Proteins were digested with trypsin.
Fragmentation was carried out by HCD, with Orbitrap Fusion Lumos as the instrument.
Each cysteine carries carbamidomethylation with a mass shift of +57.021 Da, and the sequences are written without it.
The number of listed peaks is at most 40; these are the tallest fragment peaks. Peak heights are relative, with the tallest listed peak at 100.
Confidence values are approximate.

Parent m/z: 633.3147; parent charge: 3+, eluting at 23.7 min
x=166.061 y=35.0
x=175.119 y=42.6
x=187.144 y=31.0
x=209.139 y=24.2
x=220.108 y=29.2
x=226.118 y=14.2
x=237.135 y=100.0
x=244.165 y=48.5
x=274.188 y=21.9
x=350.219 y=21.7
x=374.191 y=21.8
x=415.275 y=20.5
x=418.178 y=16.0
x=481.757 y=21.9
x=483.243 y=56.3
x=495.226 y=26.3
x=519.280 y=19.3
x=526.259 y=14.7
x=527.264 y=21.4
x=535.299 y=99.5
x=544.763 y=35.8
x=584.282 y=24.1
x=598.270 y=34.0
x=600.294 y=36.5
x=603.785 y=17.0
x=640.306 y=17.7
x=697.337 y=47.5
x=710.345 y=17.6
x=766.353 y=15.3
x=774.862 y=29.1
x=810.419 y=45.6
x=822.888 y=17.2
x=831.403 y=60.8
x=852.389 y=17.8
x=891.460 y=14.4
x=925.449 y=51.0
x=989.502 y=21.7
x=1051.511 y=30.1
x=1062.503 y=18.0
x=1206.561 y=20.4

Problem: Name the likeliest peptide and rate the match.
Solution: VHLENVGSHDIVDGNHR, 99%

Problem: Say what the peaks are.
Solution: y1 175.119; a2 209.139; b2 237.135; b3 350.219; y4 483.243; b10++ 544.763; y5 598.270; y16+++ 600.294; y11++ 603.785; y6 697.337; y13++ 710.345; y14-NH3++ 766.353; y14++ 774.862; y7 810.419; y15-NH3++ 822.888; y15++ 831.403; y8 925.449; y9 1062.503; y11 1206.561